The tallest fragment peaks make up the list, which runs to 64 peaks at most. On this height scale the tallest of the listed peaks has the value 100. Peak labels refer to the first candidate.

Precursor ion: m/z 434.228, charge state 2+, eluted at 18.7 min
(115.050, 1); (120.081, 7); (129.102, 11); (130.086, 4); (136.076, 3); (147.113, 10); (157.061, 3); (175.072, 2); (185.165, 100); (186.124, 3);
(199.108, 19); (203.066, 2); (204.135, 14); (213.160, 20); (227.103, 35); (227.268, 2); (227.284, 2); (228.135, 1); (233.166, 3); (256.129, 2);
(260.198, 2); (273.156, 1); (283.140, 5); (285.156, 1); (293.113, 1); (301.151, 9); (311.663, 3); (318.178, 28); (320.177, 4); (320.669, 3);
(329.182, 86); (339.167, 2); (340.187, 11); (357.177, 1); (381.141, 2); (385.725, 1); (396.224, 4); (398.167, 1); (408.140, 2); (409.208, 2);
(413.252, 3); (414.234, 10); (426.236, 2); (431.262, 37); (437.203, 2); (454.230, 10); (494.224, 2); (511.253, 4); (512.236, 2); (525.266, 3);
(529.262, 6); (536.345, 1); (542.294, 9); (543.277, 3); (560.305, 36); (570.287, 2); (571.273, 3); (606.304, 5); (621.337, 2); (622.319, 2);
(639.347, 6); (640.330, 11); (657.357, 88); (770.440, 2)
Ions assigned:
129.102 y1-H2O
130.086 y1-NH3
136.076 immonium Y
147.113 y1
175.072 a2
203.066 b2
260.198 y2
536.345 y4
Match: SDEYLIK
Probability: 0.40
Also possible: something unlisted - 0.60
Observed mass: 866.441 Da

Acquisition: The peptides come from proteins digested with trypsin. Fragmentation type: HCD.